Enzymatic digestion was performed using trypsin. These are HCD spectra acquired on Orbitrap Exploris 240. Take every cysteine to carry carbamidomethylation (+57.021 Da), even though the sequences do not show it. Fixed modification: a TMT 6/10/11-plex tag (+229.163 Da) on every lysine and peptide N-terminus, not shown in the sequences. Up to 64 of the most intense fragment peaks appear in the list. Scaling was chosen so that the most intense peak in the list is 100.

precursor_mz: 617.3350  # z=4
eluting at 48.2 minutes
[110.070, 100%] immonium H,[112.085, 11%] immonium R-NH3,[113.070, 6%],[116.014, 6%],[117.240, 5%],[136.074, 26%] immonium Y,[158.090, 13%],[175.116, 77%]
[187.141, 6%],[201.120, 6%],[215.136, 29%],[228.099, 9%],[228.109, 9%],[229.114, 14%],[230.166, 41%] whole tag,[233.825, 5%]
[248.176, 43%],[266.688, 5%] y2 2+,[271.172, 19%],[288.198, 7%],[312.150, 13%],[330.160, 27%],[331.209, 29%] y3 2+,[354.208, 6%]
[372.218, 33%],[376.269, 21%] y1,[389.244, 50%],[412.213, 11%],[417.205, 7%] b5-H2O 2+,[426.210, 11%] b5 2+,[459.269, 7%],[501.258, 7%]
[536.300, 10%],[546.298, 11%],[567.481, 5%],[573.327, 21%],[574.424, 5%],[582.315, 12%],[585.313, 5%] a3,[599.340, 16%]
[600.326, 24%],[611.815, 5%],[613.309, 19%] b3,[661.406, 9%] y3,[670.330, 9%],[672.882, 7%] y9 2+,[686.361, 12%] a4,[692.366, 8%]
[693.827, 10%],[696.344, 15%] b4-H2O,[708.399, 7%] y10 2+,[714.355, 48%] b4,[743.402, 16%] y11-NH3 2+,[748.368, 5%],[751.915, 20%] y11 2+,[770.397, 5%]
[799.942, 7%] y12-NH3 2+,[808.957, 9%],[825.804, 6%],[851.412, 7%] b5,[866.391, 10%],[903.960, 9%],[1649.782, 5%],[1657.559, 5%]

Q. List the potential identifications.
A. YGYTHLSAGELLRDERK - almost certain